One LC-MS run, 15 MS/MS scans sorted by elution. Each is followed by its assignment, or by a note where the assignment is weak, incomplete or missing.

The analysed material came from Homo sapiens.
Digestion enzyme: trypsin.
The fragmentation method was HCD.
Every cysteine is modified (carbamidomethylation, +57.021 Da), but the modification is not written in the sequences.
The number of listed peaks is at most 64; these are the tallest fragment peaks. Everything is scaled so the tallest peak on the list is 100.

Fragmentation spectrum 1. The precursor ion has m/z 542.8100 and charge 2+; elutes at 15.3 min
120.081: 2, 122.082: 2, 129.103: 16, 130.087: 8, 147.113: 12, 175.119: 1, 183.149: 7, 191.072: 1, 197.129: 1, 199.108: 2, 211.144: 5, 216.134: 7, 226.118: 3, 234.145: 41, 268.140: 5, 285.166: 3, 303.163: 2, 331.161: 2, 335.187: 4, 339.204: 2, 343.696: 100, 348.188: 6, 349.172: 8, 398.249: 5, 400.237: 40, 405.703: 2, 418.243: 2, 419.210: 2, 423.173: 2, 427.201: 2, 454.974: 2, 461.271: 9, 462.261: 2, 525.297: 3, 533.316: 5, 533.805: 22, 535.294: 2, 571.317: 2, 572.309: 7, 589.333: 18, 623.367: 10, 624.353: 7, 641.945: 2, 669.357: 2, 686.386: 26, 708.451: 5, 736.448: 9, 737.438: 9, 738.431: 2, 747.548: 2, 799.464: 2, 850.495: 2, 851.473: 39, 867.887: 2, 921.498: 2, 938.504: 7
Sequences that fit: {"Q[Deamidated]RLPQLNSK": "leaning, 70%", "QRLPQLNSK at M+1": "doubtful, 20%", "QRLPQLN[Deamidated]SK": "doubtful, 5%"}
Source protein: Phytanoyl-CoA hydroxylase-interacting protein-like (PHYHIPL, Q96FC7)
Measured neutral mass: 1083.605 Da
Matched peaks, assuming the first:
129.103	y1-H2O
130.087	y1-NH3
147.113	y1
183.149	internal LP-CO
211.144	internal LP
216.134	y2-H2O
226.118	internal PQ
234.145	y2
268.140	b2-H2O
331.161	y3-NH3
335.187	y6-NH3²⁺
339.204	internal LPQ
343.696	y6²⁺
348.188	y3
400.237	y7²⁺
461.271	y4
533.805	p-H2O²⁺
571.317	y5-H2O
572.309	y5-NH3
589.333	y5
624.353	b5
669.357	y6-NH3
686.386	y6
737.438	b6
799.464	y7
851.473	b7
938.504	b8

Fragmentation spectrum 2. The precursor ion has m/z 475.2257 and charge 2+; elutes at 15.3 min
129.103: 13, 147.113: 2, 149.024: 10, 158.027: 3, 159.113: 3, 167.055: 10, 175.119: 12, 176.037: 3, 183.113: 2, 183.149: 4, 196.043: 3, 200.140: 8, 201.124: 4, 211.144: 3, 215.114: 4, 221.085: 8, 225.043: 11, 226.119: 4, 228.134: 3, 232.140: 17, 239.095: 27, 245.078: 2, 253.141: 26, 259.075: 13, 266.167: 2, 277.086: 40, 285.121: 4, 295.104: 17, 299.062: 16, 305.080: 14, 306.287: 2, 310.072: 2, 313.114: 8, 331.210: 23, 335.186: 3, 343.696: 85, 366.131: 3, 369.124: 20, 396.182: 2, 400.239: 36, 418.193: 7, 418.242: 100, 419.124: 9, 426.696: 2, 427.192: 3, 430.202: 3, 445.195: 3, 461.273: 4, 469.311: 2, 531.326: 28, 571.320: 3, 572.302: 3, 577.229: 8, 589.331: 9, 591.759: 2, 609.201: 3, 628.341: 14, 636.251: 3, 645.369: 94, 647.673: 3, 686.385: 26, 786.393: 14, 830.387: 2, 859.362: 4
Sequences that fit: {"[Carbamyl]-TCNISVGR": "fairly confident, 90%"}
PTMs: carbamylation on the N-terminus
Intensity explained: 36%
Cleavages seen: 6 of 7
Measured neutral mass: 948.437 Da
Matched peaks:
175.119	y1
215.114	y2-NH3
232.140	y2
266.167	y5²⁺
331.210	y3
418.242	y4
531.326	y5
628.341	y6-NH3
645.369	y6

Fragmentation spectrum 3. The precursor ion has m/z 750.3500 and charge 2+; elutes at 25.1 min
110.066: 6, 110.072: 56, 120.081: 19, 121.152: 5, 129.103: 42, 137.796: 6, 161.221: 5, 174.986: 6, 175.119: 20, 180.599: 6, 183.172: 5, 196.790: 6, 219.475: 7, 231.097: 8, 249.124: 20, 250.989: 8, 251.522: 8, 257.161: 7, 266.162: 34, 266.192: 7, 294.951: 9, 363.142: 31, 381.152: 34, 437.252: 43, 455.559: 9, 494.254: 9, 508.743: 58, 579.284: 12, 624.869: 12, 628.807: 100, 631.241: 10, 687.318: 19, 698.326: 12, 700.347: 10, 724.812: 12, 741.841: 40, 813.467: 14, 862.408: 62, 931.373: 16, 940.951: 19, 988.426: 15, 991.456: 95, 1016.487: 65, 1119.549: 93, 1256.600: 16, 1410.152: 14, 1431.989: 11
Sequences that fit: {"N[Deamidated]QHKEYFDYVR": "tentative, 60%", "NQ[Deamidated]HKEYFDYVR": "doubtful, 35%"}
The site of the modification is ambiguous.
Source protein: Phytanoyl-CoA hydroxylase-interacting protein-like (PHYHIPL, Q96FC7)
Measured neutral mass: 1498.685 Da
Matched peaks, assuming the first:
110.072	immonium H
120.081	immonium F
175.119	y1
257.161	y2-NH3
266.162	internal HK
363.142	b3-H2O
381.152	b3
437.252	y3
628.807	y9²⁺
741.841	p-NH3²⁺
862.408	y6
991.456	y7
1119.549	y8
1256.600	y9

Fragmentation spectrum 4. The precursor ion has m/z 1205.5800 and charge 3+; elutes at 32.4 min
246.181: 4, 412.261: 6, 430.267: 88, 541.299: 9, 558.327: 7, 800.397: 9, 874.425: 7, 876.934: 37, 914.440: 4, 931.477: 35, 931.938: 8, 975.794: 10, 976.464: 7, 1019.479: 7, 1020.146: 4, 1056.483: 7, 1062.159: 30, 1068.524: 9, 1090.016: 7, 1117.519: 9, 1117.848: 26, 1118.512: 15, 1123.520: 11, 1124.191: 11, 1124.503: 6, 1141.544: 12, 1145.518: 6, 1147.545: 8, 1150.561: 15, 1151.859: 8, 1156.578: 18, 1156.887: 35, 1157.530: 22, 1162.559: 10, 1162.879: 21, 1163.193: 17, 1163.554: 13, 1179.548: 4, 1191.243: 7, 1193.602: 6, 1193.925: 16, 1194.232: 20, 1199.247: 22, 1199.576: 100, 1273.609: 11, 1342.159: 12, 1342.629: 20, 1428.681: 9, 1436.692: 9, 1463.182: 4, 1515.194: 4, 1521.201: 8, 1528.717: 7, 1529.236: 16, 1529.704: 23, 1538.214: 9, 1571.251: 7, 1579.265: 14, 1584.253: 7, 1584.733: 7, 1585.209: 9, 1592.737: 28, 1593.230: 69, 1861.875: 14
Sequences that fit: {"FSVFYRNQHKEYFDYVREHHGNAMQPSVK at M+1": "fairly confident, 90%"}
PTMs: none
Intensity explained: 51%
Cleavages seen: 11 of 28
Source protein: Phytanoyl-CoA hydroxylase-interacting protein-like (PHYHIPL, Q96FC7)
Measured neutral mass: 3613.718 Da (M+1 peak)
Matched peaks:
246.181	y2
412.261	y4-H2O
430.267	y4
541.299	y5-NH3
558.327	y5
800.397	b6
876.934	y15²⁺
914.440	b7
931.477	y9
1068.524	y10
1145.518	y19-NH3²⁺
1162.559	b9-NH3
1163.554	b9-NH3 M+1
1179.548	b9
1199.247	p-H2O³⁺
1199.576	p-NH3³⁺
1273.609	b19²⁺
1342.159	b20²⁺
1436.692	b11
1463.182	b23²⁺
1528.717	b24²⁺
1592.737	b25²⁺
1593.230	b25²⁺ M+1
1861.875	b14

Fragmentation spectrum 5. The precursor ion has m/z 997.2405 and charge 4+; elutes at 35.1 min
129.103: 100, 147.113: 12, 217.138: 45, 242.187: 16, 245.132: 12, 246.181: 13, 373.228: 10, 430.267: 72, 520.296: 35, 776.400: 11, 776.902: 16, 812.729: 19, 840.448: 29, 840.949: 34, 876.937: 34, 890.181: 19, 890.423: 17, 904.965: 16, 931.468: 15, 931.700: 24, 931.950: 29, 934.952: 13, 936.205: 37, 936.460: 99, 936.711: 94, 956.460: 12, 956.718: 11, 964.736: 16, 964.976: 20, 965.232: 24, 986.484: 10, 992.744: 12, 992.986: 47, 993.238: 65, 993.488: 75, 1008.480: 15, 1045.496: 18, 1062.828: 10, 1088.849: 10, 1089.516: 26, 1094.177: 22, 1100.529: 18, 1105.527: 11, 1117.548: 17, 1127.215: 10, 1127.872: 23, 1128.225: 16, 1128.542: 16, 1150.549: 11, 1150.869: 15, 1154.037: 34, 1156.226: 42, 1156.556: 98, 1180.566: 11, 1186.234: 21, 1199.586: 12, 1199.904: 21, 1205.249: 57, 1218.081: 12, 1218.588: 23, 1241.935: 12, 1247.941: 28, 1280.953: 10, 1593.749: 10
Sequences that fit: {"MLKFSVFYRNQHKEYFDYVREHHGNAMQPSVK": "fairly confident, 90%"}
PTMs: none
Intensity explained: 72%
Cleavages seen: 13 of 31
Source protein: Phytanoyl-CoA hydroxylase-interacting protein-like (PHYHIPL, Q96FC7)
Measured neutral mass: 3984.933 Da
Matched peaks:
129.103	y1-H2O
147.113	y1
217.138	a2
245.132	b2
246.181	y2
373.228	b3
430.267	y4
520.296	b4
776.400	b12²⁺
776.902	b12²⁺ M+1
840.448	b13²⁺
840.949	b13²⁺ M+1
876.937	y15²⁺
904.965	b14²⁺
931.468	y9
936.205	y30⁴⁺
936.460	y30⁴⁺ M+1
936.711	y30⁴⁺ M+2
992.744	p-H2O⁴⁺
992.986	p-NH3⁴⁺
993.238	p-NH3⁴⁺ M+1
993.488	p-NH3⁴⁺ M+2
1089.516	y18²⁺
1117.548	b17²⁺
1127.215	y27³⁺
1154.037	y19²⁺
1156.226	y28³⁺
1156.556	y28³⁺ M+1
1186.234	b28³⁺
1205.249	y29³⁺
1218.081	y20²⁺
1218.588	b29³⁺
1247.941	y30³⁺

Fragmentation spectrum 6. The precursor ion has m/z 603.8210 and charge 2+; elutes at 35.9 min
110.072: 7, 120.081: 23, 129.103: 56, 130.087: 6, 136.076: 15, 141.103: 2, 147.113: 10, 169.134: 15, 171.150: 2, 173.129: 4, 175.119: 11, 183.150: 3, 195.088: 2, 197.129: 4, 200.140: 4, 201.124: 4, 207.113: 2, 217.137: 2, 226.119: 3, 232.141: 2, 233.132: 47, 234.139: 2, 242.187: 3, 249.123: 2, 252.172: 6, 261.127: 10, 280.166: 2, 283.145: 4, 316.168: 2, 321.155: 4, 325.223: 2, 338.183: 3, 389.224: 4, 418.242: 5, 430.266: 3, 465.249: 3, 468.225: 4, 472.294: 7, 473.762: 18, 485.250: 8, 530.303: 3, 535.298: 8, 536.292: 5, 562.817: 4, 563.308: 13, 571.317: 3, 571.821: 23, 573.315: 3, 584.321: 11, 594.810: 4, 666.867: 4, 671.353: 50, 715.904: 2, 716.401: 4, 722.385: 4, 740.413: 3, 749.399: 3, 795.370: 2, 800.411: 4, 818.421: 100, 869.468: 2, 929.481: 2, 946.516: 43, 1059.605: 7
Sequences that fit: {"M[Oxidation]LKFSVFYR": "confident, 99%"}
PTMs: oxidation on M1
Intensity explained: 68%
Cleavages seen: 8 of 8
Source protein: Phytanoyl-CoA hydroxylase-interacting protein-like (PHYHIPL, Q96FC7)
Measured neutral mass: 1205.627 Da
Matched peaks:
120.081	immonium F
136.076	immonium Y
175.119	y1
197.129	b2-CH4SO
233.132	a2
242.187	internal LK
261.127	b2
321.155	y2-NH3
325.223	b3-CH4SO
338.183	y2
389.224	b3
465.249	y7-NH3²⁺
468.225	y3-NH3
472.294	b4-CH4SO
473.762	y7²⁺
485.250	y3
530.303	y8²⁺
536.292	b4
571.821	p-CH4SO²⁺
584.321	y4
594.810	p-H2O²⁺
671.353	y5
722.385	b6
800.411	y6-H2O
818.421	y6
869.468	b7
929.481	y7-NH3
946.516	y7
1059.605	y8

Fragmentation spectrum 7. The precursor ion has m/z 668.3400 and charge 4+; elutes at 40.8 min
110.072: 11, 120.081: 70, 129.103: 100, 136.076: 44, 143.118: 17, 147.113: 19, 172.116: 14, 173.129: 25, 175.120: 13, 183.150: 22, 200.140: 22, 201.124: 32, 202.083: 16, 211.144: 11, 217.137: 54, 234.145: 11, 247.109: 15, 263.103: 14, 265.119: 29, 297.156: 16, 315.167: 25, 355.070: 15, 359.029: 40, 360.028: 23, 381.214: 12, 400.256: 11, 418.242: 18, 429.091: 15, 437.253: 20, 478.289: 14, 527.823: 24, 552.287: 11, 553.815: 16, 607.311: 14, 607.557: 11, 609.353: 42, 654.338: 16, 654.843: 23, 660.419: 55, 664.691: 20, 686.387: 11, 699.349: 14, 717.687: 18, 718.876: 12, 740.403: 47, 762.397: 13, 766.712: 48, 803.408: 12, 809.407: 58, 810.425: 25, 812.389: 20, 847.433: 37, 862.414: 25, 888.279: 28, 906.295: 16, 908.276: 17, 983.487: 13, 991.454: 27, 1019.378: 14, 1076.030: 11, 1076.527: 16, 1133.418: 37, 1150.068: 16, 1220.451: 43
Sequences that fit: {"MLKFSVFYRNQHKEYFDYVR": "fairly confident, 90%"}
PTMs: none
Intensity explained: 29%
Cleavages seen: 8 of 19
Source protein: Phytanoyl-CoA hydroxylase-interacting protein-like (PHYHIPL, Q96FC7)
Measured neutral mass: 2669.331 Da
Matched peaks:
110.072	immonium H
120.081	immonium F
136.076	immonium Y
175.120	y1
217.137	a2
437.253	y3
607.311	y18⁴⁺
607.557	y18⁴⁺ M+1
699.349	y5
717.687	y16³⁺
766.712	y17³⁺
809.407	y18³⁺
862.414	y6
991.454	y7
1076.030	y16²⁺
1076.527	y16²⁺ M+1

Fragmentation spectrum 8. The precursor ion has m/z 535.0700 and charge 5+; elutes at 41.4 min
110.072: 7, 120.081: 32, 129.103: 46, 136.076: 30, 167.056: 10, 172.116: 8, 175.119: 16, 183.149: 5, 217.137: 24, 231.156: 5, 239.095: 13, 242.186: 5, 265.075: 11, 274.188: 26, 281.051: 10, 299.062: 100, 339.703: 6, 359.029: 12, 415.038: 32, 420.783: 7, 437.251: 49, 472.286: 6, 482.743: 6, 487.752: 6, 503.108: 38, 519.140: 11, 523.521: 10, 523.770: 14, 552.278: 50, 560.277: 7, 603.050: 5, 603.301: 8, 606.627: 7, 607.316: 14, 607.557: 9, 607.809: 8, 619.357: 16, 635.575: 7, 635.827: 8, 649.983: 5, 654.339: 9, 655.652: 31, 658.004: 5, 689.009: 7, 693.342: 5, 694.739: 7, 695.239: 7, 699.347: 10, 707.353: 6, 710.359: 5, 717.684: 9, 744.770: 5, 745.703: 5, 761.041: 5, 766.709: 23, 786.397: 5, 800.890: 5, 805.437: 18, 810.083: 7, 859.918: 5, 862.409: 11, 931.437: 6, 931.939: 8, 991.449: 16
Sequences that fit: {"MLKFSVFYRNQHKEYFDYVR at M+1": "doubtful, 35%", "MLKFSVFYRN[Deamidated]QHKEYFDYVR": "doubtful, 30%", "MLKFSVFYRNQ[Deamidated]HKEYFDYVR": "doubtful, 20%"}
Source protein: Phytanoyl-CoA hydroxylase-interacting protein-like (PHYHIPL, Q96FC7)
Measured neutral mass: 2670.314 Da (M+1 peak)
Matched peaks, assuming the first:
110.072	immonium H
120.081	immonium F
136.076	immonium Y
175.119	y1
217.137	a2
242.186	internal LK
274.188	y2
437.251	y3
552.278	y4
560.277	y8²⁺
606.627	y13³⁺
655.652	y14³⁺
658.004	b15³⁺
699.347	y5
717.684	y16³⁺
766.709	y17³⁺
862.409	y6
991.449	y7

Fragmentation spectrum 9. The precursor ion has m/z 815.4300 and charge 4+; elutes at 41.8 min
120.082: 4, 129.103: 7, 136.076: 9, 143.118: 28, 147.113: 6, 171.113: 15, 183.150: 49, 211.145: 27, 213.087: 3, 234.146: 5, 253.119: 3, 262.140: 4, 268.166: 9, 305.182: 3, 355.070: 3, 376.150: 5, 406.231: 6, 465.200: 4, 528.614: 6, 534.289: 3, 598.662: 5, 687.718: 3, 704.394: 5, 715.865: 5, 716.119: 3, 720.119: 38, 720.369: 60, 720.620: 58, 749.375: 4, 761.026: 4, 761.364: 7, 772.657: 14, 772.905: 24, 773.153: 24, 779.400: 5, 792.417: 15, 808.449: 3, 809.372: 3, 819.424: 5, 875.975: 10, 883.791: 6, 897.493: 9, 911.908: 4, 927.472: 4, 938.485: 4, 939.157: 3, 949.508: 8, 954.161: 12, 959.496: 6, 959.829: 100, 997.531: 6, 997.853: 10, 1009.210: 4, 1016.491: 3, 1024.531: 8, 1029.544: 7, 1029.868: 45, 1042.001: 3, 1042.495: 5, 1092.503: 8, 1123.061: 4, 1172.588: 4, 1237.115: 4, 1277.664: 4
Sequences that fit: {"AVPLPM[Oxidation]TVRGHWFLSPRTEYTVAVQTASK": "fairly confident, 90%"}
PTMs: oxidation on M6
Intensity explained: 24%
Cleavages seen: 11 of 28
Source protein: Phytanoyl-CoA hydroxylase-interacting protein-like (PHYHIPL, Q96FC7)
Measured neutral mass: 3257.691 Da
Matched peaks:
120.082	immonium F
129.103	y1-H2O
136.076	immonium Y
143.118	a2
147.113	y1
171.113	b2
234.146	y2
268.166	b3
305.182	y3
406.231	y4
534.289	y5
704.394	y7
772.905	y27⁴⁺
773.153	y27⁴⁺ M+1
819.424	y15²⁺
875.975	y16²⁺
949.508	y17²⁺
997.853	y26³⁺
1009.210	b27³⁺

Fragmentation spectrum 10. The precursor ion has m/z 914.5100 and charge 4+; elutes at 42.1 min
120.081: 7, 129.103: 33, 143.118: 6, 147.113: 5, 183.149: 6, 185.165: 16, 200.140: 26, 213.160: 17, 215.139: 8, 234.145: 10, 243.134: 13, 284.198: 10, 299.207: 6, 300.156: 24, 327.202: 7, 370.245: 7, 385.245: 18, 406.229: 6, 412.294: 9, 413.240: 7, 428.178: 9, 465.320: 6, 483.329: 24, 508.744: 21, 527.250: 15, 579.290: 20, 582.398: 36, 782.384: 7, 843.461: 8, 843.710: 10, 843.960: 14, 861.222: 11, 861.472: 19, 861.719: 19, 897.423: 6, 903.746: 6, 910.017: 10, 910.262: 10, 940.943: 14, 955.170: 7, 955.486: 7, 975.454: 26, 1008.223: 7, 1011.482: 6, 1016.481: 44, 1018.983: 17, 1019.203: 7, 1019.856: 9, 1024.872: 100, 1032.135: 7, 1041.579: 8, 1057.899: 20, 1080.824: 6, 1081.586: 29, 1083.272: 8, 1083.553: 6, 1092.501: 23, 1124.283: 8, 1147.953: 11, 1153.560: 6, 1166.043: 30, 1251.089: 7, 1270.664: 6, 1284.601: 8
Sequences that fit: {"LVAKAVPLPMTVRGHWFLSPRTEYTVAVQTASK at M+1": "fairly confident, 90%"}
PTMs: none
Intensity explained: 48%
Cleavages seen: 8 of 32
Source protein: Phytanoyl-CoA hydroxylase-interacting protein-like (PHYHIPL, Q96FC7)
Measured neutral mass: 3654.011 Da (M+1 peak)
Matched peaks:
120.081	immonium F
129.103	y1-H2O
147.113	y1
185.165	a2
213.160	b2
234.145	y2
284.198	b3
299.207	internal VAK
370.245	internal VAKA
406.229	y4
412.294	b4
465.320	b5-H2O
483.329	b5
582.398	b6
843.461	y30⁴⁺
843.710	y30⁴⁺ M+1
843.960	y30⁴⁺ M+2
861.222	y31⁴⁺
861.472	y31⁴⁺ M+1
861.719	y31⁴⁺ M+2
1024.872	y27³⁺
1057.899	y28³⁺
1081.586	y29³⁺
1124.283	y30³⁺
1147.953	y31³⁺

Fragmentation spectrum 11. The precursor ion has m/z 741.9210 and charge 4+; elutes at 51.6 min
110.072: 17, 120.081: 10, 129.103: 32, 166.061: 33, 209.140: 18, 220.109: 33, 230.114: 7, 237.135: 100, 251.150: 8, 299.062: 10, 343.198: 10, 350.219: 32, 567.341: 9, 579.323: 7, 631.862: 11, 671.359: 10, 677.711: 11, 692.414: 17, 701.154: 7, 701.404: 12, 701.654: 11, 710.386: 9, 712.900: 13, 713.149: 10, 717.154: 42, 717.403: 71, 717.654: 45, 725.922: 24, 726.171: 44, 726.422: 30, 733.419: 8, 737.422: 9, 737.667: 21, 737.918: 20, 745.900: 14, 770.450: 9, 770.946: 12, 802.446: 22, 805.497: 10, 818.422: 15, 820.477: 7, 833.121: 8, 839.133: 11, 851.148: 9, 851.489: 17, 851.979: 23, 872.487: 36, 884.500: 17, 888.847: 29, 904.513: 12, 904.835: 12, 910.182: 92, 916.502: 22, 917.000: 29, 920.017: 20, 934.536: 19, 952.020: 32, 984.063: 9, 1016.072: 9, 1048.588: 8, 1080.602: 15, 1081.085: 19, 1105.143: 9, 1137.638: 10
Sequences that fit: {"VHLTQLLEKAEVIAGRM[Oxidation]LKFSVFYR": "confident, 99%"}
PTMs: oxidation on M17
Intensity explained: 76%
Cleavages seen: 15 of 24
Source protein: Phytanoyl-CoA hydroxylase-interacting protein-like (PHYHIPL, Q96FC7)
Measured neutral mass: 2963.655 Da
Matched peaks:
110.072	immonium H
120.081	immonium F
209.140	a2
230.114	internal TQ
237.135	b2
251.150	internal HL
343.198	internal LTQ
350.219	b3
567.341	b10²⁺
579.323	b5
631.862	b11²⁺
671.359	y5
677.711	y17³⁺
692.414	b6
710.386	y11²⁺
717.154	y24⁴⁺
717.403	y24⁴⁺ M+1
717.654	y24⁴⁺ M+2
725.922	p-CH4SO⁴⁺
726.171	p-CH4SO⁴⁺ M+1
726.422	p-CH4SO⁴⁺ M+2
737.422	p-H2O⁴⁺
737.667	p-NH3⁴⁺
737.918	p-NH3⁴⁺ M+1
745.900	y12²⁺
770.450	y13-CH4SO²⁺
770.946	y13-CH4SO²⁺ M+1
802.446	y13²⁺
805.497	b7
818.422	y6
851.979	y14²⁺
872.487	y22³⁺
884.500	y15-CH4SO²⁺
910.182	y23³⁺
916.502	y15²⁺
917.000	y15²⁺ M+1
920.017	y16-CH4SO²⁺
934.536	b8
952.020	y16²⁺
984.063	y17-CH4SO²⁺
1016.072	y17²⁺
1048.588	y18-CH4SO²⁺
1080.602	y18²⁺

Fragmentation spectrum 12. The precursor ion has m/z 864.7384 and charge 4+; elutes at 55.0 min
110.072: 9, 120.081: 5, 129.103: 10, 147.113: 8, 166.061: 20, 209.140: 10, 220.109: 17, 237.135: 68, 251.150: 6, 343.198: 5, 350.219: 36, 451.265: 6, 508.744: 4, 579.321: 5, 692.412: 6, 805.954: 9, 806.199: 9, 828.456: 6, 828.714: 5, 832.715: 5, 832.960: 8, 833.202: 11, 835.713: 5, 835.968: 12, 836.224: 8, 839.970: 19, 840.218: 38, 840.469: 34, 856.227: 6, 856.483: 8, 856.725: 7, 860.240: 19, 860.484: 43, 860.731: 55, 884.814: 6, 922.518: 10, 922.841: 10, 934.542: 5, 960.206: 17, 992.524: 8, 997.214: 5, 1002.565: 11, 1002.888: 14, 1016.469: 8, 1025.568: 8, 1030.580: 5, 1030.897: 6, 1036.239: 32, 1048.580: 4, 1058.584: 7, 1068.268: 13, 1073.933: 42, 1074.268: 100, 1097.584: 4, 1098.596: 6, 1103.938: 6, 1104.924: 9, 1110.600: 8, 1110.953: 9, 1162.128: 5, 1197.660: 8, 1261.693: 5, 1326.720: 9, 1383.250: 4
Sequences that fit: {"VHLTQLLEKAEVIAGRMLKFSVFYRNQHK": "fairly confident, 90%"}
PTMs: none
Intensity explained: 65%
Cleavages seen: 10 of 28
Source protein: Phytanoyl-CoA hydroxylase-interacting protein-like (PHYHIPL, Q96FC7)
Measured neutral mass: 3454.924 Da
Matched peaks:
110.072	immonium H
120.081	immonium F
129.103	y1-H2O
147.113	y1
209.140	a2
237.135	b2
343.198	internal LTQ
350.219	b3
451.265	b4
579.321	b5
692.412	b6
839.970	y28⁴⁺
840.218	y28⁴⁺ M+1
840.469	y28⁴⁺ M+2
860.240	p-H2O⁴⁺
860.484	p-NH3⁴⁺
860.731	p-NH3⁴⁺ M+1
934.542	b8
1002.565	y25³⁺
1036.239	y26³⁺
1073.933	y27³⁺
1074.268	y27³⁺ M+1
1103.938	b28³⁺
1162.128	y19²⁺
1197.660	y20²⁺
1261.693	y21²⁺

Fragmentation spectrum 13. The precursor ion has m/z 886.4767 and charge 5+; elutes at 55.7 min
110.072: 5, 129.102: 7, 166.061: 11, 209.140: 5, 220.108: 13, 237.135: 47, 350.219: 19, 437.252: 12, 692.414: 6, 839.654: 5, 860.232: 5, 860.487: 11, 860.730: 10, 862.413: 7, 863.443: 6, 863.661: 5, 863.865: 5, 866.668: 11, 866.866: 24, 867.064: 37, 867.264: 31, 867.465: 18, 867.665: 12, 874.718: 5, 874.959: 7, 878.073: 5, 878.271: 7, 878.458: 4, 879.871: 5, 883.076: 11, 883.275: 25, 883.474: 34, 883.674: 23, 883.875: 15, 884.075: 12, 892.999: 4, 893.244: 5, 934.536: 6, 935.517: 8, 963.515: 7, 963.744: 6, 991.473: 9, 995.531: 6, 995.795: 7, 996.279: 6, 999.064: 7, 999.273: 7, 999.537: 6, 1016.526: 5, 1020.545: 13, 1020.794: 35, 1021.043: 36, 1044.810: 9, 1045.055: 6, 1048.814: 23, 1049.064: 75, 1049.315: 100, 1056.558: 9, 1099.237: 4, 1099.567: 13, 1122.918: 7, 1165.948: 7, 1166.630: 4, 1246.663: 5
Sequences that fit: {"VHLTQLLEKAEVIAGRMLKFSVFYRNQHKEYFDYVR": "tentative, 60%"}
Measured neutral mass: 4427.347 Da
Matched peaks:
110.072	immonium H
209.140	a2
237.135	b2
350.219	b3
437.252	y3
692.414	b6
862.413	y6
866.668	y35⁵⁺
866.866	y35⁵⁺ M+1
867.064	y35⁵⁺ M+2
867.264	y35⁵⁺ M+3
883.076	p-NH3⁵⁺
883.275	p-NH3⁵⁺ M+1
883.474	p-NH3⁵⁺ M+2
883.674	p-NH3⁵⁺ M+3
934.536	b8
1099.237	y26³⁺
1099.567	y26³⁺ M+1
1122.918	y27³⁺

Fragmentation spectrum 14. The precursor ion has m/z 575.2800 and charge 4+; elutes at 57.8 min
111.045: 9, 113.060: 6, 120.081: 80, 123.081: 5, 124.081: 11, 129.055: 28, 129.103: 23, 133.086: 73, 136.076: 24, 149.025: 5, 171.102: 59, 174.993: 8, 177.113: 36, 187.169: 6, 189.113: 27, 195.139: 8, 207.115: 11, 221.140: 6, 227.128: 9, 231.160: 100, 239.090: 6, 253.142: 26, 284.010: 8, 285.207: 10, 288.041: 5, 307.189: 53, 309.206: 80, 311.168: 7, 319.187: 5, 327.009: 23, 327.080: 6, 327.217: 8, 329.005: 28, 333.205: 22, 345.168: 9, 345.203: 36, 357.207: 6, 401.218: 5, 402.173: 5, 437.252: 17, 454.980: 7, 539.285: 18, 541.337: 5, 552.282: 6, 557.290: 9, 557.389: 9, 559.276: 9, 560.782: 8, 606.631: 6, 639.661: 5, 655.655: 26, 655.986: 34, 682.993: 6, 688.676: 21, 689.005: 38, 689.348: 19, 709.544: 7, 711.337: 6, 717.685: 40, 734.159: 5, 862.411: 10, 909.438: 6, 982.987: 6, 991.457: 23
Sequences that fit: {"FSVFYRNQHKEYFDYVR": "confident, 98%"}
PTMs: none
Intensity explained: 28%
Cleavages seen: 8 of 16
Source protein: Phytanoyl-CoA hydroxylase-interacting protein-like (PHYHIPL, Q96FC7)
Measured neutral mass: 2297.091 Da
Matched peaks:
120.081	immonium F
136.076	immonium Y
207.115	a2
437.252	y3
552.282	y4
606.631	y13³⁺
655.655	y14³⁺
655.986	y14³⁺ M+1
688.676	y15³⁺
689.005	y15³⁺ M+1
717.685	y16³⁺
862.411	y6
909.438	y13²⁺
982.987	y14²⁺
991.457	y7

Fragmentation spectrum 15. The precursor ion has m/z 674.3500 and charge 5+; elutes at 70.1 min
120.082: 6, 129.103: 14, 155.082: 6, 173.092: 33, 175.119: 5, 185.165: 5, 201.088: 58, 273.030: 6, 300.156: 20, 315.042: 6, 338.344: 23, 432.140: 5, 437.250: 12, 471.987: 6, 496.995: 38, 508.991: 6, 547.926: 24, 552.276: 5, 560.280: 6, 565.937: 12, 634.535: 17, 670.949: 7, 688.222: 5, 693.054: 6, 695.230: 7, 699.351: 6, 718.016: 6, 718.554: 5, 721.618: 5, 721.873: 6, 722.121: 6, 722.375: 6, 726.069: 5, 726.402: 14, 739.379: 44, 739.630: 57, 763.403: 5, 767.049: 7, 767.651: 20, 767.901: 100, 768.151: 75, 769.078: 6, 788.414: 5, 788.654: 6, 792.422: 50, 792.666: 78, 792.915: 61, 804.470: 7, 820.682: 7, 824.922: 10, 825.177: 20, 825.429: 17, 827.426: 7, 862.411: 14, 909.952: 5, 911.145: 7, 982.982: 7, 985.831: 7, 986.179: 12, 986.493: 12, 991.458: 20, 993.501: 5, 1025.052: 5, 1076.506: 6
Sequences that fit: {"AEVIAGRMLKFSVFYRNQHKEYFDYVR at M+1": "leaning, 80%"}
Measured neutral mass: 3366.714 Da (M+1 peak)
Matched peaks:
120.082	immonium F
173.092	a2
175.119	y1
201.088	b2
300.156	b3
437.250	y3
552.276	y4
560.280	y8²⁺
699.351	y5
862.411	y6
982.982	y14²⁺
991.458	y7